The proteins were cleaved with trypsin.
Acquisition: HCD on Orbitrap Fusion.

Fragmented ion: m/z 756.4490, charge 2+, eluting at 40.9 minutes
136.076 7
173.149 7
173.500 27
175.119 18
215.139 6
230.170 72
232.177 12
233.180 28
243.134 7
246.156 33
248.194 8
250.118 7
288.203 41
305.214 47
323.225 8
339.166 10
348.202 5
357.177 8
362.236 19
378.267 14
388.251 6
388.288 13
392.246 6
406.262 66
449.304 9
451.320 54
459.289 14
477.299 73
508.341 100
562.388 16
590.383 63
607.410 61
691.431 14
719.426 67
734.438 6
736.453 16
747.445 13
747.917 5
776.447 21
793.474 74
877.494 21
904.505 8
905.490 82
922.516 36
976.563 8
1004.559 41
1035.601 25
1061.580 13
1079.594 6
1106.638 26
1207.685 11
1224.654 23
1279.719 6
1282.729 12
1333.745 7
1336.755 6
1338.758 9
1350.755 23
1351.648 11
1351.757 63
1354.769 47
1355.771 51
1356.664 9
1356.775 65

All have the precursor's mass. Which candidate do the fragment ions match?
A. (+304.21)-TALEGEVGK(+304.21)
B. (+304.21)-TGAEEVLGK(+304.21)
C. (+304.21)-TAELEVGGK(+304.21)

Option A, (+304.21)-TALEGEVGK(+304.21). Ion types: b and y; matched: 16 for A, 6 for B and 10 for C.

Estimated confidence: 0.99
Ion assignments: 215.139 [LE-CO internal], 243.134 [LE internal], 305.214 [intact tag], 378.267 [a1+], 406.262 [b1+], 449.304 [a2+], 451.320 [y1+], 459.289 [b2-H2O+], 477.299 [b2+], 508.341 [y2+], 562.388 [a3+], 590.383 [b3+], 607.410 [y3+], 691.431 [a4+], 719.426 [b4+], 736.453 [y4+], 747.445 [precursor-H2O++], 776.447 [b5+], 793.474 [y5+], 877.494 [a6+], 904.505 [y6-H2O+], 905.490 [b6+], 922.516 [y6+], 976.563 [a7+], 1004.559 [b7+], 1035.601 [y7+], 1061.580 [b8+], 1106.638 [y8+]